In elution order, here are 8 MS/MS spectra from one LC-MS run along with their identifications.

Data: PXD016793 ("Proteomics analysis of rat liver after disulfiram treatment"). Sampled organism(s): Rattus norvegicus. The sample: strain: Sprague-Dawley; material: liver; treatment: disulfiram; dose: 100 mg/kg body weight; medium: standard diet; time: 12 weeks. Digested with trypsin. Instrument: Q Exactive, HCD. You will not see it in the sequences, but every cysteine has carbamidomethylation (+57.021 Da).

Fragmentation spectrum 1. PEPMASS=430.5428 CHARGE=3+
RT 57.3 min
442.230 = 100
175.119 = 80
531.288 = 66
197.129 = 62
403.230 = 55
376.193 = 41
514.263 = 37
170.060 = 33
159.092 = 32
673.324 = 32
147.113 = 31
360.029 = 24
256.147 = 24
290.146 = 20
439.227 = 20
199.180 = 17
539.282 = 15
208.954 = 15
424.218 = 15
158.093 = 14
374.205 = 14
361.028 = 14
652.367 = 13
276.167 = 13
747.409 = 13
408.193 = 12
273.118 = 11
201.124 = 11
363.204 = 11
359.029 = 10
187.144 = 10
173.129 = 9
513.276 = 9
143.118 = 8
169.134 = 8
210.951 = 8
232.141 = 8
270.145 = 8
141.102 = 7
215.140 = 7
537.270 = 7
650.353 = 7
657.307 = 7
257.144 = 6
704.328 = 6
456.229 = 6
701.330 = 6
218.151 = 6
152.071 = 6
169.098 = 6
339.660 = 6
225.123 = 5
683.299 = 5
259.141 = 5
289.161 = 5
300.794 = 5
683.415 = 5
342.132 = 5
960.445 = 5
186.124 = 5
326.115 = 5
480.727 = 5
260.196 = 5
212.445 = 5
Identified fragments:
158.093	y1-NH3
175.119	y1
259.141	y2-NH3
276.167	y2
363.204	b3
439.227	y3
701.330	y5
704.328	b6
Ranking:
  KAYPEDFYTR: 90%
Source protein: Pipecolic acid and sarcosine oxidase (Pipox, F7EUG0)
Organism: Rattus norvegicus
Precursor neutral mass: 1288.607 Da
Order taken from the database: K1-Y3, P4-E5

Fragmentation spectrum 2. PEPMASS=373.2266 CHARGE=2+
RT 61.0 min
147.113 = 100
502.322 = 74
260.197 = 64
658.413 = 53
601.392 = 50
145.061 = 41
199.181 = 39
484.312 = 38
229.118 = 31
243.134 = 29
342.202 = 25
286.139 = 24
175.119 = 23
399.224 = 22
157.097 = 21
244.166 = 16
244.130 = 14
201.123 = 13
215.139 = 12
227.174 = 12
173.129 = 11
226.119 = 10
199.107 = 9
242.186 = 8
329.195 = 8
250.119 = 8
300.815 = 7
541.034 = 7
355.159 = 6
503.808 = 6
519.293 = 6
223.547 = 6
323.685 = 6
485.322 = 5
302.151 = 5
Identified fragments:
145.061	b2
147.113	y1
157.097	int(GV)
199.181	int(LL-CO)
201.123	int(VE-CO)
215.139	int(EL-CO)
226.119	b3-H2O
227.174	int(LL)
229.118	int(VE)
242.186	y2-H2O
243.134	int(EL)
244.130	b3
260.197	y2
286.139	int(GVE)
342.202	int(VEL)
355.159	b4-H2O
399.224	int(GVEL)
484.312	y4-H2O
502.322	y4
601.392	y5
658.413	y6
Ranking:
  SGVELLK: 95%
Precursor neutral mass: 744.439 Da
Order taken from the database: E4-L5

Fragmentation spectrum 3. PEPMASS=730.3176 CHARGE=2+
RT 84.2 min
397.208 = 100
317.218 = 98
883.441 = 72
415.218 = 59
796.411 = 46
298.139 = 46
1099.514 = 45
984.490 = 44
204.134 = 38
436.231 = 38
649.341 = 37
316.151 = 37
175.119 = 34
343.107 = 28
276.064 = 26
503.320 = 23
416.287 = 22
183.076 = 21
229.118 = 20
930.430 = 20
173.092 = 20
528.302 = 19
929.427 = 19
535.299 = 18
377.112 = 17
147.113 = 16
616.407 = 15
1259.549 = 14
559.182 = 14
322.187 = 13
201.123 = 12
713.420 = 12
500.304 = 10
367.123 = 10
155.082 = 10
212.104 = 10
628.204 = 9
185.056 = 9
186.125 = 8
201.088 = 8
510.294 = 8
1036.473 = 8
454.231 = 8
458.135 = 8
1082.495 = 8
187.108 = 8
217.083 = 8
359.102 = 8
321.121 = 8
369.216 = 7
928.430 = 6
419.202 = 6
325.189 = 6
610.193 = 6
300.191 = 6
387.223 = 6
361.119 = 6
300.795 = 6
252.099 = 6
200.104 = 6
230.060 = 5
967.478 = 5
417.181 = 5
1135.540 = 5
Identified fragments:
173.092	a2
175.119	y1
183.076	b2-H2O
201.088	b2
322.187	y2
343.107	b3-H2O
359.102	int(CDT-H2O)
361.119	b3
377.112	int(CDT)
419.202	y3-NH3
436.231	y3
458.135	b4-H2O
535.299	y4
559.182	b5-H2O
649.341	y5
796.411	y6
883.441	y7
984.490	y8
1082.495	y9-NH3
1099.514	y9
1259.549	y10
Ranking:
  EACDTSFNVNFR: 99%
Source protein: L-xylulose reductase (Dcxr, Q920P0)
Organism: Rattus norvegicus
Precursor neutral mass: 1458.621 Da
Order taken from the database: E1-A2

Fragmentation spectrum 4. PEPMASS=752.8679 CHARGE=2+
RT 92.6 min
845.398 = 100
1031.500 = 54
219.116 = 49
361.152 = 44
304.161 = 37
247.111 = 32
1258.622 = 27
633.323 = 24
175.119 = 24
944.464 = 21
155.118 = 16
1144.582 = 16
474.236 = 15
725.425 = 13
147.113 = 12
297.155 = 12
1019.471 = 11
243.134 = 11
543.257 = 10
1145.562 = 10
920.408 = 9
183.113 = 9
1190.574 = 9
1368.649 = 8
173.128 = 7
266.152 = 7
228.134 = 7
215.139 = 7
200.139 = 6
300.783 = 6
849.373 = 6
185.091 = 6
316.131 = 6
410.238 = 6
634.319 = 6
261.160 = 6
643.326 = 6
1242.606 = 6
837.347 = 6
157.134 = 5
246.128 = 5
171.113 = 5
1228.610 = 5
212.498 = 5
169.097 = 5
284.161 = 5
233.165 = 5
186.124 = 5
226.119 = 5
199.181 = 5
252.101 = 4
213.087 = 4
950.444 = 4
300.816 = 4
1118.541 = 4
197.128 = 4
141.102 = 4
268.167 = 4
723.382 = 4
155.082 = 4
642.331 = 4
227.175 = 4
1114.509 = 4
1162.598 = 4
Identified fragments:
175.119	y1
183.113	b2-CH4SO
185.091	int(PD-CO)
197.128	int(VP)
200.139	int(NL-CO)
213.087	int(PD)
215.139	int(TI)
219.116	a2
228.134	int(NL)
247.111	b2
266.152	int(SVP-H2O)
284.161	int(SVP)
297.155	b3-CH4SO
304.161	y2
361.152	b3
410.238	b4-CH4SO
474.236	b4
543.257	b5-H2O
633.323	y5
642.331	b6-H2O
845.398	y7
944.464	y8
1031.500	y9
1144.582	y10
1258.622	y11
Ranking:
  M(+15.99)VNLSVPDTIDER: 99%
Precursor neutral mass: 1503.721 Da
Order taken from the database: M1-V2, P7-D8, T9-D11

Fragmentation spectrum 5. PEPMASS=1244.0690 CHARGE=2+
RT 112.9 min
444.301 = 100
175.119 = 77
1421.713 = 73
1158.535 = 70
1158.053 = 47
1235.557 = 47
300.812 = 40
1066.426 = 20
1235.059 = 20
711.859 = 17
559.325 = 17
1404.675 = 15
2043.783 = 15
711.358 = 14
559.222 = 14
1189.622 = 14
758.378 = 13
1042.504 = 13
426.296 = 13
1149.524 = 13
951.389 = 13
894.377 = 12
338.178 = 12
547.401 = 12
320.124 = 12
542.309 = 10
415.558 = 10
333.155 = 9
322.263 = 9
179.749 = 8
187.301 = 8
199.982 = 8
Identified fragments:
175.119	y1
320.124	b3
333.155	int(FAN)
426.296	y3-H2O
444.301	y3
542.309	y4-NH3
559.222	b6-NH3
559.325	y4
711.358	y12^2
711.859	y12^2 iso1
758.378	y6-NH3
951.389	b9
1066.426	b10
1149.524	y20-NH3^2
1158.053	y20^2
1235.059	p-H2O^2
1235.557	p-NH3^2
1404.675	y12-NH3
1421.713	y12
Ranking:
  GDFANANNFDNTFGQVSEDLRR: 90%
Source protein: Fibrinogen alpha chain (Fga, P06399)
Organism: Rattus norvegicus
Precursor neutral mass: 2486.123 Da
Order taken from the database: G1-D2, A4-F9, N11-E18, L20-R21

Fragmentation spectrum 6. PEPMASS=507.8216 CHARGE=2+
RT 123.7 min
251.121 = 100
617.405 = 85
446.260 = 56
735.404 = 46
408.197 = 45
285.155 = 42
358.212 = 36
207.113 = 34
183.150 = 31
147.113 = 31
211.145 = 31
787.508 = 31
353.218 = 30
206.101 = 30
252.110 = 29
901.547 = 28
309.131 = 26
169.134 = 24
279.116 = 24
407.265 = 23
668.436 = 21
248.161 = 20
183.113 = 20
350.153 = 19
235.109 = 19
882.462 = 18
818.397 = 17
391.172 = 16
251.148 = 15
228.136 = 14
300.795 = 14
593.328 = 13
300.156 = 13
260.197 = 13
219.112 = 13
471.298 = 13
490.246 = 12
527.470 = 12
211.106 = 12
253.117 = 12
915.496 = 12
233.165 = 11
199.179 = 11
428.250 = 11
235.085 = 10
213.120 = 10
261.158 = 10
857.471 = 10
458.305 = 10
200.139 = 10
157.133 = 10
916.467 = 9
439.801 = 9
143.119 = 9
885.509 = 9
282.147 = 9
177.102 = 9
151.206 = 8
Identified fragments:
147.113	y1
200.139	a2
211.106	b2-NH3
228.136	b2
260.197	y2
285.155	b3
358.212	int(PIF)
407.265	y3
471.298	int(LPIF)
617.405	y5
787.508	y7
901.547	y8
Ranking:
  INGLPIFLK: 99%
Source protein: Beta-mannosidase (Manba, Q4FZV0)
Organism: Rattus norvegicus
Precursor neutral mass: 1013.629 Da
Order taken from the database: P5-I6
Likely interfering peptide: MFAAFPTTK (2+, m/z 507.26): y2 248.161, b2 279.116, b3 350.153, y4 446.260, y5 593.328, y7 735.404

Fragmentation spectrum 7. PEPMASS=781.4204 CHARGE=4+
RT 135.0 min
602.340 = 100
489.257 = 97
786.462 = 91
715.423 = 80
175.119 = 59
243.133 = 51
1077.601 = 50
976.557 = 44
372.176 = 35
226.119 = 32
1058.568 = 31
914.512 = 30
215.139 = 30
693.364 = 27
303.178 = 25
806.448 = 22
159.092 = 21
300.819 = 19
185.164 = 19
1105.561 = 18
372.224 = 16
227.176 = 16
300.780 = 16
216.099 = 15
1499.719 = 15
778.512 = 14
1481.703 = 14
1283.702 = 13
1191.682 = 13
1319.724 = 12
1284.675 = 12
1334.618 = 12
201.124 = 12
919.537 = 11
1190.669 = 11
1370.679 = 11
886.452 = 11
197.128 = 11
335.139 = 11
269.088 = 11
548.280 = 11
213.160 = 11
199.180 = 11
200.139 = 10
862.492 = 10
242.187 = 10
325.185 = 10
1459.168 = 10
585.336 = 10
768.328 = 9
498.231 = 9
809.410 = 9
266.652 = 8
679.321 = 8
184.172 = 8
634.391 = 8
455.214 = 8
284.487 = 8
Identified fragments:
159.092	imm W
175.119	y1
185.164	a2
199.180	int(LL-CO)
213.160	b2
216.099	int(SQ)
226.119	int(PQ)
227.176	int(LL)
242.187	int(LK)
303.178	y2
325.185	int(PGGL)
489.257	y3
498.231	int(PQGSQ)
585.336	int(PGGLLF)
602.340	y4
715.423	y5
778.512	b8
786.462	y6
914.512	y7
1058.568	y9
1283.702	y11
Ranking:
  VLKPGGLLFFWEHVSEPQGSQALLWQR: 90%
Source protein: Thiol S-methyltransferase TMT1B (Tmt1b, Q562C4)
Organism: Rattus norvegicus
Precursor neutral mass: 3121.652 Da
Order taken from the database: V1-L2, K3-L8, F9-E16, P17-Q18, G19-S20

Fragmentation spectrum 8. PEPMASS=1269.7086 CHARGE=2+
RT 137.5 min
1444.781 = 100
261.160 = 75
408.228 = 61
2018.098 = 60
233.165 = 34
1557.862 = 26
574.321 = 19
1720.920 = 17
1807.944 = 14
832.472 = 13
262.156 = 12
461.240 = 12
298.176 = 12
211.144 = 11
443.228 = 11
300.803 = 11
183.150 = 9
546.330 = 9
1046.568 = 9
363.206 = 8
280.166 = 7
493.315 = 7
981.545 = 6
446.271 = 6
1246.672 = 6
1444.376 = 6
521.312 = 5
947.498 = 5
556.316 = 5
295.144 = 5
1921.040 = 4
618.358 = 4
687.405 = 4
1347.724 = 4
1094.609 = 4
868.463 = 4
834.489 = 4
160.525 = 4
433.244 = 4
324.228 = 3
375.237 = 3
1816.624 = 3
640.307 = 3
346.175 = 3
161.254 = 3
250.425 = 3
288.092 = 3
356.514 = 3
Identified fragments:
183.150	int(IP-CO)
211.144	int(IP)
233.165	a2
261.160	b2
280.166	int(PLS-H2O)
295.144	int(FF)
298.176	int(PLS)
324.228	int(IPL)
375.237	y3
408.228	b3
446.271	y4
461.240	int(PLSY)
493.315	a4
521.312	b4
574.321	int(PLSYL)
618.358	b5
832.472	y7
947.498	y8
981.545	b8
1046.568	y9
1246.672	y11
1347.724	y12
1444.781	y13
1557.862	y14
1720.920	y15
1807.944	y16
1921.040	y17
2018.098	y18
Ranking:
  LFFIPLSYLPTSLVDCLLAISR: 99%
Precursor neutral mass: 2537.403 Da
Order taken from the database: L1-F2, S12-L13, C16-L18, I20-R22